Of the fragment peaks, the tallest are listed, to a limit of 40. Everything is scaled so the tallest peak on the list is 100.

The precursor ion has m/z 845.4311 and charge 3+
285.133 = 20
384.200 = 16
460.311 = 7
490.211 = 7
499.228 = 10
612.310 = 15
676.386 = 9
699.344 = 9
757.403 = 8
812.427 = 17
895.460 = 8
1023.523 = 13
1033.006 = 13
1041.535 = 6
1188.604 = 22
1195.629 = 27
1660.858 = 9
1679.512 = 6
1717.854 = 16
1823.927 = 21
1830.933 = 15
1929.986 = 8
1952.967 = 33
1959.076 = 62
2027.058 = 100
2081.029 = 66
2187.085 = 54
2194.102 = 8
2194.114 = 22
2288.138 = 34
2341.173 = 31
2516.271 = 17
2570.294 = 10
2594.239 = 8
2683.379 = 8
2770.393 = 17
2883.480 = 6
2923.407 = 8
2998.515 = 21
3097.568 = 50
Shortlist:
1. VFTC(cam)PVITNLEFEVQHSIIC(cam)K, 0.90
Modified residues: carbamidomethylation on C4 and carbamidomethylation on C20; Chemical formula: C114H180N28O33S2; Error: +0.2 ppm; Share of listed intensity explained: 29%; Protein: Ubiquitin carboxyl-terminal hydrolase 37 (Usp37, Q8C0R0); Taxon: Mus musculus; Measured neutral mass: 2533.271 Da
Fragment annotation:
490.211  b4-H2O
757.403  y6
1717.854  y14
1830.933  y15
1929.986  y16
2027.058  y17
2187.085  y18
2288.138  y19

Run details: Origin (species): Mus musculus. Sample conditions: treatment: proximity-dependent biotinylation of Lima1 interactors; extract: anti-biotin antibody enrichment of biotinylated peptides. The digest was prepared with trypsin. The instrument used was timsTOF Pro. Note that fragments of known charge are reported as if singly charged.